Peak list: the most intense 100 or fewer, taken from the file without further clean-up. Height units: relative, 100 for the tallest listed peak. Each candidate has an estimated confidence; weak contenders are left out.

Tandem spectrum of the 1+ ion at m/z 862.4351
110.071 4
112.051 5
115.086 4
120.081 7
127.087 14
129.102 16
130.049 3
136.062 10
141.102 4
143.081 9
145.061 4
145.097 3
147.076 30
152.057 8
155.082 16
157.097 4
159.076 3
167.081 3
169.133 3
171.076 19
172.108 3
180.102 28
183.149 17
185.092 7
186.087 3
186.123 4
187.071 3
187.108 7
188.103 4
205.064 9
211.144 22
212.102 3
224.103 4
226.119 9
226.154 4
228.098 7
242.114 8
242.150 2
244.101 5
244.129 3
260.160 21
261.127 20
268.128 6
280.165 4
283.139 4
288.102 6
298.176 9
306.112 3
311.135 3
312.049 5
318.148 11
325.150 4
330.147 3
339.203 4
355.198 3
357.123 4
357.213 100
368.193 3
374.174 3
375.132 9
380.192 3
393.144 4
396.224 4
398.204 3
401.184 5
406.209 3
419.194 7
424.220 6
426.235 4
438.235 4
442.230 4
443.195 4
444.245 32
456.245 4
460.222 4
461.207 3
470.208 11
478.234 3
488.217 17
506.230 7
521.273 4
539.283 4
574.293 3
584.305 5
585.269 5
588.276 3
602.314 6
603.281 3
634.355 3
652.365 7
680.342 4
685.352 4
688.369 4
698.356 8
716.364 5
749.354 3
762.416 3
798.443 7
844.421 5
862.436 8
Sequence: IM(+15.99)GTSPLQ
Estimated confidence: 0.99
Error: +1.4 ppm
Intensity explained: 47%
Backbone bonds with an ion: 7 of 7
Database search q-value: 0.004
From protein: Carbamoyl-phosphate synthase [ammonia], mitochondrial (CPS1, P31327)
Precursor neutral mass: 861.428 Da
Order taken from the database: none
Fragment annotation:
- 147.076: y1+
- 260.160: y2+
- 357.213: y3+
- 444.245: y4+
- 602.314: y6+
- 749.354: y7+
- 261.127: b2+
- 318.148: b3+
- 419.194: b4+
- 506.230: b5+
- 603.281: b6+
- 716.364: b7+
- 242.150: y2-H2O+
- 339.203: y3-H2O+
- 426.235: y4-H2O+
- 584.305: y6-H2O+
- 685.352: y7-CH4SO+
- 355.198: b4-CH4SO+
- 401.184: b4-H2O+
- 442.230: b5-CH4SO+
- 488.217: b5-H2O+
- 539.283: b6-CH4SO+
- 585.269: b6-H2O+
- 652.365: b7-CH4SO+
- 698.356: b7-H2O+
- 478.234: a5+
- 688.369: a7+
- 844.421: prec-H2O+
- 862.436: prec+
- 280.165: SPL-H2O internal
- 288.102: M(+15.99)GT-H2O internal
- 298.176: SPL internal
- 306.112: M(+15.99)GT internal
- 393.144: M(+15.99)GTS internal

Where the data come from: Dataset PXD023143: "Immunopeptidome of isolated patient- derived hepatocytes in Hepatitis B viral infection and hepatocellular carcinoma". Sample from Homo sapiens. No enzymatic digestion preceded the measurement of these peptides. Tandem mass spectra were obtained on Orbitrap Fusion Lumos by means of HCD fragmentation.